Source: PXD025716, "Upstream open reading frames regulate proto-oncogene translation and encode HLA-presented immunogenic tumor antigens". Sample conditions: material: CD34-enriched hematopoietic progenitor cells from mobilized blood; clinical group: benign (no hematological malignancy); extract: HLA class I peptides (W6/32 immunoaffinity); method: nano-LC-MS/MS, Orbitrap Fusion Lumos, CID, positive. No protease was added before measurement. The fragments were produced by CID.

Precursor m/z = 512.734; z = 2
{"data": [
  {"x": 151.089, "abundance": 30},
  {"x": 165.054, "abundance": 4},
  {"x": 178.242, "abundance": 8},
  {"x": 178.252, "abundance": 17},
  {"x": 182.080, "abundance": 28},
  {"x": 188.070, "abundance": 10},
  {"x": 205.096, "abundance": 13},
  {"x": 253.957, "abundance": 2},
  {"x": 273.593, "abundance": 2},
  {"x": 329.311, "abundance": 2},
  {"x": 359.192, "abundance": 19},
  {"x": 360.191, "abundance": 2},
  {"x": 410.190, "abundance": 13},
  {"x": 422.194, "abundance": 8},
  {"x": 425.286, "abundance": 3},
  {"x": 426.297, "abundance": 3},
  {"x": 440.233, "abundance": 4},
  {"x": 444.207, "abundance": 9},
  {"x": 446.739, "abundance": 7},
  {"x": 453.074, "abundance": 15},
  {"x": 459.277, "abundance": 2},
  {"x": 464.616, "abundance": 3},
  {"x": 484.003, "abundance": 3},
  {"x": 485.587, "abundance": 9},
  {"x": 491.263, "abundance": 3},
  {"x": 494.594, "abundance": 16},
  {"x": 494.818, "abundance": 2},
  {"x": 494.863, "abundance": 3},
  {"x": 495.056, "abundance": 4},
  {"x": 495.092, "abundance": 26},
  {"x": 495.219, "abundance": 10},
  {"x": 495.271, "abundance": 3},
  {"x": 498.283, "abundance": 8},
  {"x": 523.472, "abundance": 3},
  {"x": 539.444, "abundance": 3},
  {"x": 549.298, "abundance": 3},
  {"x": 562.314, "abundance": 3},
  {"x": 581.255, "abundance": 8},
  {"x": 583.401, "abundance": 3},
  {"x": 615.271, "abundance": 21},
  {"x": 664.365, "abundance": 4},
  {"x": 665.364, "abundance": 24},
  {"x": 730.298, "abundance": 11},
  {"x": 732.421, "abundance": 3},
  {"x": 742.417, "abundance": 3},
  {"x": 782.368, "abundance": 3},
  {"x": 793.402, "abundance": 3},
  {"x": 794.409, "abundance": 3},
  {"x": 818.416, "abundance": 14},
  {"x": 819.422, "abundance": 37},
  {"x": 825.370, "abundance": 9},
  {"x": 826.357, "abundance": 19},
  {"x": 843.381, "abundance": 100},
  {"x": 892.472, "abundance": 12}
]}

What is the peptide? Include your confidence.
NTDLGNDLY
Confidence: 98%

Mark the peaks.
182.080,y1
410.190,y3
444.207,b4
581.255,y5
615.271,b6
730.298,b7
825.370,b8-H2O
826.357,b8-NH3
843.381,b8
Probably mixed in: KSYSVVEVI, charge 2, m/z 512.29; its peaks: y4 459.277, b6 664.365, b7 793.402, b8 892.472